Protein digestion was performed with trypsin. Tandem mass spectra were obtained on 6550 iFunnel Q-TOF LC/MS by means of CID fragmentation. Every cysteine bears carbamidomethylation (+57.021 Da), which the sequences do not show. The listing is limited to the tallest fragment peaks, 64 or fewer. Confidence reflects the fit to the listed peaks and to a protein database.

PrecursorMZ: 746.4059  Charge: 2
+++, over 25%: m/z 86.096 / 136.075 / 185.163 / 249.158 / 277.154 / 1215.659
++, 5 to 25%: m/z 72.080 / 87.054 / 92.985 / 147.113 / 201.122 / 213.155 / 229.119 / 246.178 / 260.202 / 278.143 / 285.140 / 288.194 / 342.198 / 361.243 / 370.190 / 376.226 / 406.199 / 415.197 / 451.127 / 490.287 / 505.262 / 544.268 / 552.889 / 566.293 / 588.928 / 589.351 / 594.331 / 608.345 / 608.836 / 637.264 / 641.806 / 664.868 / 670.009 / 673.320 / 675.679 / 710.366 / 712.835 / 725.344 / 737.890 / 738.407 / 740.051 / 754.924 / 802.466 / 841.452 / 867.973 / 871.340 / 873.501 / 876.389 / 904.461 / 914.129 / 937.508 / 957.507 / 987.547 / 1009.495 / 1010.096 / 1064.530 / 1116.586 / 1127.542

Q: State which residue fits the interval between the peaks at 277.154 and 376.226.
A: That is a gap of 99.072, so it matches valine (V) (residue mass 99.068).

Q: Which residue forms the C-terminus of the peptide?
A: K (lysine).

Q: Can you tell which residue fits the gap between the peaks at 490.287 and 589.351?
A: The two peaks differ by 99.064; this matches valine (V), residue mass 99.068.

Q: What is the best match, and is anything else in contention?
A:
- YIVENANVVETIK [confident]

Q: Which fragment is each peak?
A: {"immonium V": 72.080, "immonium L/I": 86.096, "immonium N": 87.054, "immonium Y": 136.075, "y1": 147.113, "int. VE-CO": 201.122, "int. VE": 229.119, "a2": 249.158, "b2": 277.154, "int. IVE": 342.198, "y3": 361.243, "b3": 376.226, "y4": 490.287, "b4": 505.262, "y5": 589.351, "y12^2": 664.868, "b6-NH3": 673.320, "precursor-NH3^2": 737.890, "y7": 802.466, "y8": 873.501, "y9": 987.547, "y10": 1116.586, "y11": 1215.659}